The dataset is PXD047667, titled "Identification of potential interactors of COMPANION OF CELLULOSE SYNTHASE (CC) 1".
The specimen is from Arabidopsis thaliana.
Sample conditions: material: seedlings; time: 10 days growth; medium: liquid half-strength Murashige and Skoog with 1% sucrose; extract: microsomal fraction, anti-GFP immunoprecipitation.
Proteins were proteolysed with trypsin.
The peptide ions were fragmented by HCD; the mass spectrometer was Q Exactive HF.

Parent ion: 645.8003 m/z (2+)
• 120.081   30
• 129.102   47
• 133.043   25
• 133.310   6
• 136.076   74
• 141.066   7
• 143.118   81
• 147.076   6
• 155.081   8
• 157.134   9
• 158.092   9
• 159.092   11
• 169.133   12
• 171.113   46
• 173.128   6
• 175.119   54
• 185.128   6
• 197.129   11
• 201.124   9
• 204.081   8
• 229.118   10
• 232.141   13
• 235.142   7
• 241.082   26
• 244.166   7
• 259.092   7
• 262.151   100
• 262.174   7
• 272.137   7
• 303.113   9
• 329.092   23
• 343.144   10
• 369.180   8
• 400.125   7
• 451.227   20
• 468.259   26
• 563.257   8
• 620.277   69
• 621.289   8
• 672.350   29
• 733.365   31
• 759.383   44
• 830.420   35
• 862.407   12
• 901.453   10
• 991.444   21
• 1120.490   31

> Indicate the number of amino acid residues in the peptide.
The peptide is 11 residues long.

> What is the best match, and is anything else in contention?
AVEEEIGWDSR
Match confidence: 99%
Lower-ranked matches: n/a

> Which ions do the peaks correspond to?
m/z 143.118: a2
m/z 158.092: y1-NH3
m/z 159.092: imm(W)
m/z 171.113: b2
m/z 175.119: y1
m/z 201.124: int. VE-CO
m/z 229.118: int. VE
m/z 241.082: int. EE-H2O
m/z 259.092: int. EE
m/z 262.151: y2
m/z 563.257: y4
m/z 620.277: y5
m/z 733.365: y6
m/z 862.407: y7
m/z 991.444: y8
m/z 1120.490: y9

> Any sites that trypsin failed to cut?
It has none.

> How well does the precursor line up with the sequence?
Expected m/z 645.8017; deviation -2.1 ppm.

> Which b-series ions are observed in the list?
b2.

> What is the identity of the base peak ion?
m/z 262.151 is labelled y2, which refers to the last 2 residues (SR), charge 1+.